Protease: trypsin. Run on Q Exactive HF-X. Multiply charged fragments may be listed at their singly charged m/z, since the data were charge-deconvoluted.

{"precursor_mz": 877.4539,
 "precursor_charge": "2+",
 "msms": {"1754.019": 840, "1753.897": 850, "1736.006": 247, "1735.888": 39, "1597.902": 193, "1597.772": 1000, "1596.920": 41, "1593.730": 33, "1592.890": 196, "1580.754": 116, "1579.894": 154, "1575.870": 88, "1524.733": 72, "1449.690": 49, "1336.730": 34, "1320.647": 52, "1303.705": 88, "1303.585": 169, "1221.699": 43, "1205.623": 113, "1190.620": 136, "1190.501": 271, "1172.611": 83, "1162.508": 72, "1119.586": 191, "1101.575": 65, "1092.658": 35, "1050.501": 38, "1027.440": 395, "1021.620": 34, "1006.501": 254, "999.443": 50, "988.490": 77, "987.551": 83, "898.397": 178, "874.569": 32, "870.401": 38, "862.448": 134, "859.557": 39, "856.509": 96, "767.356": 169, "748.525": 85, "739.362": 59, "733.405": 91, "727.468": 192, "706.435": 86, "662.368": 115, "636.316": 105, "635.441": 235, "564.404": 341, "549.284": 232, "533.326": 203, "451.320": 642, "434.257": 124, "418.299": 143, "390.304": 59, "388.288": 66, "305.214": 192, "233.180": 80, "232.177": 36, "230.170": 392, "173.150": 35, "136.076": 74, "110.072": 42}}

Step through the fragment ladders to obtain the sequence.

The 2+ precursor at m/z 877.4539 corresponds to a neutral mass of 1752.893 Da.

y series (read from the C-terminus; start 19.018, water plus a proton):
y1 451.320: +432.302 = K(+304.21)
y2 564.404: +113.084 = L/I
y3 727.468: +163.064 = Y
y4 856.509: +129.041 = E
y5 987.551: +131.042 = M
y7 1205.623: +218.072 = a mass that would fit A + M(+15.99), or M + S
y8 1320.647: +115.024 = D
Last y -> MH+ (whole peptide): 433.25 = E with the terminal +304.21

From a start of one proton (1.007), the b ions read from the N-terminal end:
b1 434.257: +433.250 = E with the terminal +304.21
b2 549.284: +115.027 = D
b3 636.316: +87.032 = S
b4 767.356: +131.040 = M
b5 898.397: +131.041 = M
b6 1027.440: +129.043 = E
b7 1190.501: +163.061 = Y
b8 1303.585: +113.084 = L/I
Remaining mass between the last b ion and MH+ - H2O: 432.30 = K(+304.21)

(+304.21)-EDSMMEYLK(+304.21) is the matched peptide, and its calculated mass is 1752.892 Da. The steps do not tell L from I, so the letters chosen there are not shown by the ladders.

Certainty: 0.99
Ion assignments:
mz,ion
1753.897,parent
451.320,y1
1027.440,b6
564.404,y2
1190.501,b7
549.284,b2
305.214,intact tag
727.468,y3
898.397,b5
767.356,b4
1303.585,b8
434.257,b1
1205.623,y7
636.316,b3
856.509,y4
987.551,y5
136.076,imm. Y
1162.508,a7
739.362,a4
1320.647,y8
999.443,a6
870.401,a5